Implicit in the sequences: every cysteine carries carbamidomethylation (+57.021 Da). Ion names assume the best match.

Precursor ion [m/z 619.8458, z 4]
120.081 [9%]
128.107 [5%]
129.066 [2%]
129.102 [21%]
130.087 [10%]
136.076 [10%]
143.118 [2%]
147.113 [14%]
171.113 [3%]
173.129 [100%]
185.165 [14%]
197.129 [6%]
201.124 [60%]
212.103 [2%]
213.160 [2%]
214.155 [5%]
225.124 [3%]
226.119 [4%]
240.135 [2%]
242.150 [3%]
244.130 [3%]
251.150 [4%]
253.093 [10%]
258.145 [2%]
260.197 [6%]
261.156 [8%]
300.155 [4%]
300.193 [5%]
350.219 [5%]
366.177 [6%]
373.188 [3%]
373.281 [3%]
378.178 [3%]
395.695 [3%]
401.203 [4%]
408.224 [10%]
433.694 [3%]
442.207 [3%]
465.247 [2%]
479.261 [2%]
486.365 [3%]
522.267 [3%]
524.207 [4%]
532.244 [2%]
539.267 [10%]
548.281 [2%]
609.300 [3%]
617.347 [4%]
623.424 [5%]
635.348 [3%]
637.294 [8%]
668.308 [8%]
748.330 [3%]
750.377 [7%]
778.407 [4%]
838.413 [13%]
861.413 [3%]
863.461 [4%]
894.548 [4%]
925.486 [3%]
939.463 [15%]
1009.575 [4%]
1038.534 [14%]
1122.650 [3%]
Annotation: 147.113 y1 +K, 260.197 y2 +L, 373.281 y3 +I, 486.365 y4 +L, 623.424 y5 +H, 894.548 y8 +GVD, 1009.575 y9 +D, 1122.650 y10 +I, 213.160 b2 +VI, 350.219 b3 +H, 465.247 b4 +D, 129.102 y1-H2O, 130.087 y1-NH3, 617.347 y11-NH3^2, 548.281 b10-H2O^2, 185.165 a2, 136.076 imm. Y
Leading candidate: VIHDKYAGTQIQIDGVDHLILK 99%
Formula: C112H182N30O33
Calculated monoisotopic mass: 2475.3486 Da
Matched intensity: 22%
Backbone bonds with an ion: 11 of 21
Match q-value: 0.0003
Protein match: Co-chaperonin GroES (groES, Q73P65)
Location: 58-79
Observed mass: 2475.354 Da
Residues the ladder does not order: V1-I2, K5-Q12, G15-D17
Another precursor seems to contribute: TVVTGIEMFNK/2 at m/z 619.83, with 201.124 b2, 261.156 y2, 300.193 b3, 408.224 y3, 539.267 y4, 668.308 y5, 838.413 y7, 939.463 y8, 1038.534 y9

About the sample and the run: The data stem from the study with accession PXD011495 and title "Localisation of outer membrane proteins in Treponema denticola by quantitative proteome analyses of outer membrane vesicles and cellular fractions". The sample was prepared from Treponema denticola ATCC 35405. Peptides were produced with trypsin as the protease. The spectra come from Q Exactive, and fragmentation was by HCD.